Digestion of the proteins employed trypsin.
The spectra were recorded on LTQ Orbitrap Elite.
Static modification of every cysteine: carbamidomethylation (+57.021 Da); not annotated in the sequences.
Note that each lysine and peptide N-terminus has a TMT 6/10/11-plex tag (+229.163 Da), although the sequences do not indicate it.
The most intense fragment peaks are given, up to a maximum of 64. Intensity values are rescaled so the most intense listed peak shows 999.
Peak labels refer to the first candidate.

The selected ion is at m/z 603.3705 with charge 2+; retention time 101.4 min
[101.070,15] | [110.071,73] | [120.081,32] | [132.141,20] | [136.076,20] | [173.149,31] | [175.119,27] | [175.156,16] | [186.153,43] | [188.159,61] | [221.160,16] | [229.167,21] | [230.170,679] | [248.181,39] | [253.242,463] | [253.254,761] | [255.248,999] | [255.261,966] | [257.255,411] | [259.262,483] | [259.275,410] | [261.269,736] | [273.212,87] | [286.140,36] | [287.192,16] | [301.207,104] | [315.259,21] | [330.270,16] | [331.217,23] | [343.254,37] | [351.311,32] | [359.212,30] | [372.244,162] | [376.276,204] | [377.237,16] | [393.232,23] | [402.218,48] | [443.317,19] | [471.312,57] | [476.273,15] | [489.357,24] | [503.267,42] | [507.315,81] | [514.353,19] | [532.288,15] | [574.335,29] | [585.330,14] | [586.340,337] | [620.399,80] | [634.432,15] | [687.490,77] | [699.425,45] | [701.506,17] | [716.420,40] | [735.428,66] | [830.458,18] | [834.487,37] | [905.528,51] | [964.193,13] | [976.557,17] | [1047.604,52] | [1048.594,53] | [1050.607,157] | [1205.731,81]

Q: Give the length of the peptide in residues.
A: The peptide has 7 residues.

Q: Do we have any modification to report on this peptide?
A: No, nothing to report.

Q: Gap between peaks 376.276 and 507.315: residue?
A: For a gap of 131.039, the match is methionine (M), with residue mass 131.040.

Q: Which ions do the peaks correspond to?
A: y1+ (376.276); y2+ (507.315); y3+ (620.399); y4+ (735.428); y5+ (834.487); y6+ (905.528); b1+ (301.207); b2+ (372.244); b3+ (471.312); b4+ (586.340); b5+ (699.425); b6+ (830.458); y4-H2O++ (359.212); a1+ (273.212); a3+ (443.317); parent+ (1205.731); whole tag (230.170)

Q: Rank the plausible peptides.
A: AAVDIMK, 0.98

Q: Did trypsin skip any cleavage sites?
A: No missed sites.